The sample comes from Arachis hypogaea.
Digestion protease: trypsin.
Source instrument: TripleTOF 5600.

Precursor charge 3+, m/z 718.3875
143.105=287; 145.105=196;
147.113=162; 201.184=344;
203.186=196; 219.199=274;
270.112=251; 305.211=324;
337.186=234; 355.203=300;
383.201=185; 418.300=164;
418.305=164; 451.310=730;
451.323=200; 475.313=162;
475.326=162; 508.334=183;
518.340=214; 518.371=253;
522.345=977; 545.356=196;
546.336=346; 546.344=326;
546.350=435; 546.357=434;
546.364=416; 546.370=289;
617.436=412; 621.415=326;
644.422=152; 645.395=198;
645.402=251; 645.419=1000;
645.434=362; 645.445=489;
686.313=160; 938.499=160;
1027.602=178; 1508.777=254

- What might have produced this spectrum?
  (itraq8)-IGAVPN(deam)GLSTDSDVAK(itraq8) (confidence 90%)

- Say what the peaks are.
  305.211 [intact tag], 418.300 [b1], 451.323 [y1], 475.313 [b2], 522.345 [y2], 546.357 [b3], 621.415 [y3], 645.419 [b4], 938.499 [y6], 1027.602 [b8], 1508.777 [y12]

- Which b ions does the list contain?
  b1, b2, b3, b4 and b8.

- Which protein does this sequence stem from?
  Endoplasmin homolog (Ahy_A07g034704, A0A445CCH7), residues 47 to 62 (other genes whose proteins hold it: 1).

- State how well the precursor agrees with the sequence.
  The theoretical value, m/z 718.4018, yields a relative error of -20.0 ppm.